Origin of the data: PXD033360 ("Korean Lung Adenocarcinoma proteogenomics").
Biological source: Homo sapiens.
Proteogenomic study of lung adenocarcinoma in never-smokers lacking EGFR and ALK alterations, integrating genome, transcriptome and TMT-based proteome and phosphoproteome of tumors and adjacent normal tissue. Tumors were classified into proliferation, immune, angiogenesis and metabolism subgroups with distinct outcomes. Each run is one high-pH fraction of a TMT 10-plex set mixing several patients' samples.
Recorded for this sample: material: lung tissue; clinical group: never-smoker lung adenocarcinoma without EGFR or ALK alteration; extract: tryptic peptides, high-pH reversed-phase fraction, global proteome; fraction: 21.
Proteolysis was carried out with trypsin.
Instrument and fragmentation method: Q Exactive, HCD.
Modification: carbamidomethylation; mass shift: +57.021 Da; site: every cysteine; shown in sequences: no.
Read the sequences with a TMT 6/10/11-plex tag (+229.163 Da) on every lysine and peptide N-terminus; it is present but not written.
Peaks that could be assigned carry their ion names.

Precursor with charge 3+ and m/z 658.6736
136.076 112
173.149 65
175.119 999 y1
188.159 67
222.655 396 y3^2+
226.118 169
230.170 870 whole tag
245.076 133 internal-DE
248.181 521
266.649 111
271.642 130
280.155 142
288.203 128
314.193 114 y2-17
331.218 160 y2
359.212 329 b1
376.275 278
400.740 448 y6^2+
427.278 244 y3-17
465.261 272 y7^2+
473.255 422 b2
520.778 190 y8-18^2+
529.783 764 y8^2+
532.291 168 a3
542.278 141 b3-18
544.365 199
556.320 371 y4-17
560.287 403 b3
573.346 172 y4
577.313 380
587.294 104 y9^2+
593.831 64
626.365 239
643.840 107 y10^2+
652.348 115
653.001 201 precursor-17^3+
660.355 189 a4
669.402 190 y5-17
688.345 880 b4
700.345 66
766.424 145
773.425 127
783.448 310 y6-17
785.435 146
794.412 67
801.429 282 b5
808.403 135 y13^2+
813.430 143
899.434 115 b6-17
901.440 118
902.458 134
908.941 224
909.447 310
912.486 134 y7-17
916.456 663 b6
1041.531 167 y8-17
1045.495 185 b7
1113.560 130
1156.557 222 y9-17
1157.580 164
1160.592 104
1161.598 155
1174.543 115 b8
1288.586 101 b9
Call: ENSQLDEENLELRR (prob. 99%)
Calculated mass: 1973.0017 Da; Intensity explained: 69%; Cleavages seen: 13 of 13; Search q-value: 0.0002; Measured neutral mass: 1972.999 Da; Stretches of unproven order: none